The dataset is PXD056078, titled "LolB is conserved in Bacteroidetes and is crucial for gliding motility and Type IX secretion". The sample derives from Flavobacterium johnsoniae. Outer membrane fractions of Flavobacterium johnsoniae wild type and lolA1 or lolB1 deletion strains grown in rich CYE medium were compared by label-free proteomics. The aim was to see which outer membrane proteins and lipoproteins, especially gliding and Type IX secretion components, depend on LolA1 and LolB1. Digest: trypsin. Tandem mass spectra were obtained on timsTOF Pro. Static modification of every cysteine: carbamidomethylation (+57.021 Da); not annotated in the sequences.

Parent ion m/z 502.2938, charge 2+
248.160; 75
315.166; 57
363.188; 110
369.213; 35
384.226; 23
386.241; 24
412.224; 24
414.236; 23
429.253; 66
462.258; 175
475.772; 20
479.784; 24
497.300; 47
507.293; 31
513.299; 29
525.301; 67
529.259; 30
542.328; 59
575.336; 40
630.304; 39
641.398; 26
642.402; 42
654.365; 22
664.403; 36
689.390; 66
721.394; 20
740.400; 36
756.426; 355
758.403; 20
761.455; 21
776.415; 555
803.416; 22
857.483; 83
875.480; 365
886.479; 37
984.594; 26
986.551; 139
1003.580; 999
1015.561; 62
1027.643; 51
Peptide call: KVSNLVDTK
Conf.: confident
Runners-up: nothing close
Molecular formula: C43H78N12O15 | Monoisotopic mass: 1002.5710 Da | Matched intensity: 80% | Organism: Flavobacterium johnsoniae | Observed mass: 1002.573 Da
Annotation: 248.160 y2, 363.188 y3, 462.258 y4, 575.336 y5, 689.390 y6, 776.415 y7, 875.480 y8, 429.253 b4, 542.328 b5, 641.398 b6, 756.426 b7, 857.483 b8, 758.403 y7-H2O, 412.224 b4-NH3, 525.301 b5-NH3, 1003.580 prec, 315.166 internal SNL, 414.236 internal VSNL